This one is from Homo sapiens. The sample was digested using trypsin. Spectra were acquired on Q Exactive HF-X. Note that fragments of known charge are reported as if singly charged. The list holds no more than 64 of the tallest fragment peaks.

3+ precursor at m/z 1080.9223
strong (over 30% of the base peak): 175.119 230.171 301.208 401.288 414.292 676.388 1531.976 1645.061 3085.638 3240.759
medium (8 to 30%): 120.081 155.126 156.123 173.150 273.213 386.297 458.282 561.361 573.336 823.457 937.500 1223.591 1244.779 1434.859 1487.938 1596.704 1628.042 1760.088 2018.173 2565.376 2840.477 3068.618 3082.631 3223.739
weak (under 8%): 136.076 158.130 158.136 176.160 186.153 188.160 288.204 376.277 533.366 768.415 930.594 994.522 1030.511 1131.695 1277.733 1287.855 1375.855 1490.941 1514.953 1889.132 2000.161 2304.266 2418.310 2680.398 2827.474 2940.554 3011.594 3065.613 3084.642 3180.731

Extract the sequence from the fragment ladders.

Converting the precursor at m/z 1080.9223 (3+) to neutral mass gives 3239.745 Da.

Beginning at water plus a proton (19.018), read the y ions from the C-terminus:
y1 175.119: +156.101 = R
y2 288.204: +113.085 = L/I
y3 401.288: +113.084 = L/I
y5 573.336: +172.048 = a gap that could be D + G
y6 930.594: +357.258 = K(+229.16)
y7 1287.855: +357.261 = K(+229.16)
y9 1531.976: +244.121 = a gap that could be F + P, or L/I + M
y10 1645.061: +113.085 = L/I
y11 1760.088: +115.027 = D
y12 1889.132: +129.044 = E
y13 2018.173: +129.041 = E
y? 2304.266: +286.093 = unidentified residues
y? 2418.310: +114.044 = N
y? 2565.376: +147.066 = F
y? 2680.398: +115.022 = D
y? 2827.474: +147.076 = F
y? 2940.554: +113.080 = L/I
Final y -> MH+: 300.20 = A with the terminal +229.16

With a proton (1.007) as the starting point, the b ladder from the N-terminus reads:
b1 301.208: +300.201 = A with the terminal +229.16
b2 414.292: +113.084 = L/I
b3 561.361: +147.069 = F
b4 676.388: +115.027 = D
b5 823.457: +147.069 = F
b6 937.500: +114.043 = N
b7 994.522: +57.022 = G
b9 1223.591: +229.069 = a gap that could be D + N
b? 1596.704: +373.113 = unidentified residues
b? 2840.477: +1243.773 = unidentified residues
Interval from the last b ion to the full peptide (MH+ less H2O): 382.26 = unidentified residues

From these steps alone: (+229.16)-ALFDFNG<gap 229.069>EEDL<gap 244.121>K(+229.16)K(+229.16)<gap 172.048>LLR. Read L as L or I.

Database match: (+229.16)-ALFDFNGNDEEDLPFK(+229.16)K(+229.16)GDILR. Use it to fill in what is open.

ND weighs 229.070, for the gap of 229.069.
PF weighs 244.121, for the gap of 244.121.
GD weighs 172.048, for the gap of 172.048.
Total: 3239.744 Da calculated, 3239.745 Da from the precursor.

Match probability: 0.99
Peak identities: immonium F = 120.081; y1 = 175.119; whole tag = 230.171; a1 = 273.213; y2 = 288.204; b1 = 301.208; a2 = 386.297; y3 = 401.288; b2 = 414.292; a3 = 533.366; b3 = 561.361; y5 = 573.336; b4 = 676.388; b5 = 823.457; y6 = 930.594; b6 = 937.500; b7 = 994.522; internal PFK(+229.16)K(+229.16)GD = 1131.695; b9 = 1223.591; y7 = 1287.855; y9-NH3 = 1514.953; y9 = 1531.976; b12 = 1596.704; y10-NH3 = 1628.042; y10 = 1645.061; y11 = 1760.088; y12 = 1889.132; y13-H2O = 2000.161; y13 = 2018.173; y16 = 2304.266; y17 = 2418.310; y18 = 2565.376; y19 = 2680.398; y20 = 2827.474; b19 = 2840.477; y21 = 2940.554; parent = 3240.759